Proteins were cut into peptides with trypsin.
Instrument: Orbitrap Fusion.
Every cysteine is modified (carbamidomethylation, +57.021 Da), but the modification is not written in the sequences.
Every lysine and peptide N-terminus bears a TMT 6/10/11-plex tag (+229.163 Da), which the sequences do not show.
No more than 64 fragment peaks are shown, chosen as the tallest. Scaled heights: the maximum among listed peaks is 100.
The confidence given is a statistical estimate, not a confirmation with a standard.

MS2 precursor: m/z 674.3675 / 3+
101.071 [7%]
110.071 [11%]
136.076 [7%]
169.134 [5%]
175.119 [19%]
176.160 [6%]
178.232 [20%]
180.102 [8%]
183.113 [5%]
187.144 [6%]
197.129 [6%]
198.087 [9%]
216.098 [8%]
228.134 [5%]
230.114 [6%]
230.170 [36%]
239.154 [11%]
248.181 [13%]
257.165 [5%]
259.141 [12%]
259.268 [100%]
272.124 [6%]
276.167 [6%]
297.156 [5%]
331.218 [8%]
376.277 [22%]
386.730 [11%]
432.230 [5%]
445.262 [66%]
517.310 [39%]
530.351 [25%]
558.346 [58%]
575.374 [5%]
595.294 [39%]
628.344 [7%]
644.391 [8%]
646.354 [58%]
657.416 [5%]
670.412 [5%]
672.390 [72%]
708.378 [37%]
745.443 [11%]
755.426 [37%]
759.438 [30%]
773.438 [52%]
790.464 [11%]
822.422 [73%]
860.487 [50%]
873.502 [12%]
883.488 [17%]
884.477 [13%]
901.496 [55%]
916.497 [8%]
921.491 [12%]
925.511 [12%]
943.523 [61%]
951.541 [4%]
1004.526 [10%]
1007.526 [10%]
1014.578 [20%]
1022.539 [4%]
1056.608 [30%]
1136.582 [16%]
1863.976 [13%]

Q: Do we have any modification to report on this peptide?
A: Yes. Modification list: oxidation on M8.

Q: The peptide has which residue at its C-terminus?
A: R, that is, arginine.

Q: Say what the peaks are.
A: 672.390 b_4, 445.262 b_2, 943.523 y_9-CH4SO, 558.346 b_3, 646.354 y_6, 901.496 b_6, 773.438 b_5, 860.487 y_8, 517.310 y_5, 755.426 b_5-H2O, 230.170 whole tag, 1056.608 y_10-CH4SO, 759.438 y_7, 530.351 a_3, 1014.578 b_7, 175.119 y_1, 883.488 b_6-H2O, 884.477 b_6-NH3, 873.502 a_6, 259.141 y_2-NH3, 745.443 a_5, 1007.526 y_9, 198.087 internal NT-H2O, 216.098 internal NT, 331.218 b_1, 644.391 a_4, 101.071 imm. Q, 628.344 y_6-H2O, 230.114 internal TQ, 276.167 y_2, 272.124 internal EAA, 228.134 internal NI

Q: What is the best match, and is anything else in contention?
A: TNINTQLM(+15.99)TIEAAVTR
Match probability: 99%
Also possible: none found